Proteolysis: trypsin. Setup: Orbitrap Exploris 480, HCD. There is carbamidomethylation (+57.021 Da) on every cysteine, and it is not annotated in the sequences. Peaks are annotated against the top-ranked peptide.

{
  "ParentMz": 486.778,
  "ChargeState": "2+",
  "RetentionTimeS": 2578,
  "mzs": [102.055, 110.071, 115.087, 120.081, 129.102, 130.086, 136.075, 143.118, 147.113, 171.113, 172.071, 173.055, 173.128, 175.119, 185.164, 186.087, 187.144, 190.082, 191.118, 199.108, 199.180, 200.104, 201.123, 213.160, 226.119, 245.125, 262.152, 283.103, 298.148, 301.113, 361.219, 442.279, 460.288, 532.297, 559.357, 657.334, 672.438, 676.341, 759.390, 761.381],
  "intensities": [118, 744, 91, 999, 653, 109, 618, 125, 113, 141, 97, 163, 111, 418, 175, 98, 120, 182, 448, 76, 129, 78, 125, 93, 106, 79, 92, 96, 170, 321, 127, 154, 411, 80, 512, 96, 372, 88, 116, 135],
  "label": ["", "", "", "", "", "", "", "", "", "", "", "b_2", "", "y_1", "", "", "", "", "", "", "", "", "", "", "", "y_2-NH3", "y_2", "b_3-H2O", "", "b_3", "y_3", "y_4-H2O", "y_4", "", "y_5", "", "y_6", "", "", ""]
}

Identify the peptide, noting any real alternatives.
DGQLVVVSR
Match probability: 99%

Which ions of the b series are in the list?
b2 and b3.

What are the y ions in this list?
y1, y2, y3, y4, y5 and y6.

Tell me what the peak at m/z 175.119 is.
The peak at m/z 175.119 comes from y_1, that is, the last residue (R), charge 1+.

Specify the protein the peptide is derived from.
2-Oxopent-4-enoate hydratase (mhpD2, Q1LSA9), residues 32 to 40.